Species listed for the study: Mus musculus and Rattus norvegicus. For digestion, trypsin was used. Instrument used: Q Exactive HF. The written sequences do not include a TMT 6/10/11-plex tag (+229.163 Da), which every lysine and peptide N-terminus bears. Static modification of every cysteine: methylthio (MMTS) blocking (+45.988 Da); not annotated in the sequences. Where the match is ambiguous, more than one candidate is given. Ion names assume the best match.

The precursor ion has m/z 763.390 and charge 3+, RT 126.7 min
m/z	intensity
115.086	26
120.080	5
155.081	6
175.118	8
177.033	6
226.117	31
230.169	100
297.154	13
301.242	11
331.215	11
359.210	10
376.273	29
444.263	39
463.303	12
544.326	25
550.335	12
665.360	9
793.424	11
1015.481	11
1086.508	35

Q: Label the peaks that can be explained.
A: 376.273 -> y(1), 463.303 -> y(2), 550.335 -> y(3), 665.360 -> y(4), 793.424 -> y(5), 444.263 -> b(2), 1015.481 -> b(7), 1086.508 -> b(8), 301.242 -> a(1), 226.117 -> internal PQ, 297.154 -> internal APQ, 230.169 -> tag ion

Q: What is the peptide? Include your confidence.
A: VDPESEEAPQALQDSSK
Probability: 99%

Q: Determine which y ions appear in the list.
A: y1, y2, y3, y4 and y5.

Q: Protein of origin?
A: Pre-B-cell leukemia transcription factor-interacting protein 1 (Pbxip1, A2VD12, Rattus norvegicus), residues 30 to 46.

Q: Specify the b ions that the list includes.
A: b2, b7 and b8.